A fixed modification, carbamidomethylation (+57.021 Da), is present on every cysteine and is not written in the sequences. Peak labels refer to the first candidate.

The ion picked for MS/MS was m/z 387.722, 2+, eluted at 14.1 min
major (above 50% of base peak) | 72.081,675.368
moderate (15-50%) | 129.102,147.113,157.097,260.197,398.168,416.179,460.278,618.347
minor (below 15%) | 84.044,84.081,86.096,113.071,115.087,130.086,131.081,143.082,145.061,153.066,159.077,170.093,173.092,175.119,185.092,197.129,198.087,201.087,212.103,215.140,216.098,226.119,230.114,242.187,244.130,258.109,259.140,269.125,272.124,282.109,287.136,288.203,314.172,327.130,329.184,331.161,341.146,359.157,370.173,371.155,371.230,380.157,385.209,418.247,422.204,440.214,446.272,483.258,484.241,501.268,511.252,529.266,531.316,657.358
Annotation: y1 = 147.113, y2 = 260.197, y4 = 460.278, y5 = 531.316, y6 = 618.347, y7 = 675.368, b2 = 157.097, b3 = 244.130, y1-17 = 130.086, y2-18 = 242.187, y3-18 = 371.230, y7-18 = 657.358, y7-18^2 = 329.184, b3-18 = 226.119, a2 = 129.102, internal AA-28 = 115.087, internal SA-28 = 131.081, internal AA = 143.082, internal GS = 145.061, internal SA = 159.077, internal AQ(deam)-28 = 173.092, internal GSA-18 = 198.087, internal AQ(deam) = 201.087, internal SAA-18 = 212.103, internal GSA = 216.098, internal SAA = 230.114, internal AAQ(deam) = 272.124, internal GSAA = 287.136, internal AQ(deam)I = 314.172, internal SAAQ(deam) = 359.157, internal AAQ(deam)I = 385.209, Imm-V = 72.081, Imm-K-17 = 84.081, Imm-L/I = 86.096
Leading candidate: VGSAAQ(deam)IK [probable]; VGSAAQ(deam)LK [outside chance]
I/L variants: identical fragment masses.
Modifications: deamidation on Q6 | Chemical formula: C33H59N9O12 | Explained intensity: 81% | Bond coverage: 6 of 7 | Precursor neutral mass: 773.429 Da | Order taken from the database: A5-Q6

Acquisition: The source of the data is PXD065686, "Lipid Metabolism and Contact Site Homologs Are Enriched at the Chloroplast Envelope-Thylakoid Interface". Sample species: Lathyrus oleraceus. Sample details: material: chloroplast membrane fraction; extract: sucrose gradient membrane fraction, in-gel tryptic digest. Digestion of the proteins employed trypsin. Which instrument? Orbitrap Eclipse.